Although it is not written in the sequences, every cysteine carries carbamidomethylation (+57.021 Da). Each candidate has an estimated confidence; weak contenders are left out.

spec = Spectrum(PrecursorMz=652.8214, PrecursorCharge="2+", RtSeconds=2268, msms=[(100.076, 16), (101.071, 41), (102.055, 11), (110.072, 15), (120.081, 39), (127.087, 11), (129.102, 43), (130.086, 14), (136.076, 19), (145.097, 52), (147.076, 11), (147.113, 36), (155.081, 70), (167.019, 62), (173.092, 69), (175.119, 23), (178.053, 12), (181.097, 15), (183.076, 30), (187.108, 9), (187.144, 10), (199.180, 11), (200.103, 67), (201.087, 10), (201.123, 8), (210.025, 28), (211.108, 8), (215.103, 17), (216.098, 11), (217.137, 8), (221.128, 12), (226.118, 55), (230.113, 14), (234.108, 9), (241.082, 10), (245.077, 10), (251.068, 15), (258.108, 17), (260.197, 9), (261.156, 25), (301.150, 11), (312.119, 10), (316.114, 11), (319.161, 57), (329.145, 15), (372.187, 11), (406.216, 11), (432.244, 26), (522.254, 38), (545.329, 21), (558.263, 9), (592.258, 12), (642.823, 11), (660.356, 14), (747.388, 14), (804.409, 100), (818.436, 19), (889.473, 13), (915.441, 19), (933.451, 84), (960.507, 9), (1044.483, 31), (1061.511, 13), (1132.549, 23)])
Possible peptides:
- ATAQEGSDLLGDK (0.99)
PTMs: none
Theoretical neutral mass: 1303.6256 Da
Matched intensity: 63%
Protein match: Uncharacterized protein (PLOB_00026846, A0ABN8NQQ1)
Residues: 63-75
Termini: one end was not made by the enzyme
Explained peaks: 804.41 is y8+; 933.45 is y9+; 155.08 is b2-H2O+; 173.09 is b2+; 200.10 is AQ internal; 319.16 is y3+; 226.12 is b3-H2O+; 145.10 is a2+; 129.10 is y1-H2O+; 101.07 is immonium Q; 522.25 is y10-H2O++; 147.11 is y1+; 1044.48 is y10-NH3+; 432.24 is y4+; 1132.55 is y11+; 545.33 is y5+; 915.44 is y9-H2O+; 258.11 is QE internal; 329.15 is AQE internal; 747.39 is y7+; 660.36 is y6+; 130.09 is y1-NH3+; 230.11 is QE-CO internal; 1061.51 is y10+; 372.19 is b4+; 102.06 is immonium E; 301.15 is y3-H2O+

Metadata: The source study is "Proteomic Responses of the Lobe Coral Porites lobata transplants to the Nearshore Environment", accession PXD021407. The sample was sourced from Porites lobata. Sample details: material: coral fragment; extract: host S9 post-mitochondrial protein fraction, tryptic digest. The sample was digested using trypsin. Instrument: Q Exactive, HCD.